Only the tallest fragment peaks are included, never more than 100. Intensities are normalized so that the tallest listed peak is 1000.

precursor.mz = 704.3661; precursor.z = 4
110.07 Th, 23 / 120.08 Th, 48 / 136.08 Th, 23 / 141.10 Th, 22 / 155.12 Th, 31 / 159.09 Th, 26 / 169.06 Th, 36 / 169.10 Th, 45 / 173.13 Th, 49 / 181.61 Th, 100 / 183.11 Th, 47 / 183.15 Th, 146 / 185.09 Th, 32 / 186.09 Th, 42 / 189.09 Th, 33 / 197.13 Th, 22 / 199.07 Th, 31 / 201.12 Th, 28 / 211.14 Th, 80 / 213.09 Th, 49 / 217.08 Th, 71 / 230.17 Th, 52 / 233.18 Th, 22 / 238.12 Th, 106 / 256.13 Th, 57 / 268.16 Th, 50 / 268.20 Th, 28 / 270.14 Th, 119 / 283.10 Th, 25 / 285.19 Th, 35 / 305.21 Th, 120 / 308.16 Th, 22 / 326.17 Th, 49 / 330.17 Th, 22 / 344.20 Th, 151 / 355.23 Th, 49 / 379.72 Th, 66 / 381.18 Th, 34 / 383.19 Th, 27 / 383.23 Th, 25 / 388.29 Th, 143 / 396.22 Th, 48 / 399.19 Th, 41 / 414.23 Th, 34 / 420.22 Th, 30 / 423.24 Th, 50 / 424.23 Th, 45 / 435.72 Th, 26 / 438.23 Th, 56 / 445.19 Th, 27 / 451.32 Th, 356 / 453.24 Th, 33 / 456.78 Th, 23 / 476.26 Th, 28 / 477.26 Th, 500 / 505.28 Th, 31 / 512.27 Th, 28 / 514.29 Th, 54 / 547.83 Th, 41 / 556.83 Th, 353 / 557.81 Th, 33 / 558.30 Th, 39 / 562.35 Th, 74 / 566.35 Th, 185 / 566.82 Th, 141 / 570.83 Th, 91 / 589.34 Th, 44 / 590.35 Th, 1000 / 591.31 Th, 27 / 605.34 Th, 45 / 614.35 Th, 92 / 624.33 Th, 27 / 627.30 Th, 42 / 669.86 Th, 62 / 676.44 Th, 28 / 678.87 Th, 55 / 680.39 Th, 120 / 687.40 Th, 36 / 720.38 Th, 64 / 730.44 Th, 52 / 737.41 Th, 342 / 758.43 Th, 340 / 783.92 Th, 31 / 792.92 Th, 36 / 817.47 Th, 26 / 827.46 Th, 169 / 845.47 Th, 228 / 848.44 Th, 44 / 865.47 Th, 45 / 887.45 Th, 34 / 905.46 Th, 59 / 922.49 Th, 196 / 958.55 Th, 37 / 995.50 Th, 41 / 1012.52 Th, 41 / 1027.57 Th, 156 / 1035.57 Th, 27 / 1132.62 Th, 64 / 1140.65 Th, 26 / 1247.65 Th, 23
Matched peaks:
451.32  y1
566.35  y2
680.39  y3
737.41  y4
865.47  y5
922.49  y6
1035.57  y7
1132.62  y8
566.82  y8 2+
1247.65  y9
624.33  y9 2+
477.26  b2
590.35  b3
687.40  b4
758.43  b5
845.47  b6
958.55  b7
720.38  y4-NH3
848.44  y5-NH3
424.23  y5-H2O 2+
905.46  y6-NH3
453.24  y6-NH3 2+
557.81  y8-H2O 2+
558.30  y8-NH3 2+
827.46  b6-H2O
1027.57  b8-H3PO4
1140.65  b9-H3PO4
562.35  a3
730.44  a5
817.47  a6
141.10  internal-PA-CO
169.10  internal-PA
173.13  internal-SI-CO
183.11  internal-SI-H2O
183.15  internal-IP-CO
185.09  internal-DP-CO
186.09  internal-GQ
189.09  internal-SE-CO
199.07  internal-SE-H2O
201.12  internal-SI
211.14  internal-IP
213.09  internal-DP
217.08  internal-SE
238.12  internal-PAS-H2O
256.13  internal-PAS
268.16  internal-PLG
326.17  internal-DIP
330.17  internal-LSE
383.19  internal-DPLG
396.22  internal-PLGQ
445.19  internal-SEID
305.21  intact tag
Candidates:
1. (tmtpro)-GDIPASIS(ph)LSEIDPLGQGNDK(tmtpro)	0.98
Molecular formula: C106[13C]14H199N26[15N]4O44P; Backbone bonds with an ion: 15 of 20

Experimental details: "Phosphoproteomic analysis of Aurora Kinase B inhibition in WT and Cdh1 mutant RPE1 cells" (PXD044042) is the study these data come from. The sample analysed here came from Homo sapiens. The peptides result from digestion with trypsin. Instrument used: Orbitrap Eclipse. Fragmentation used: HCD.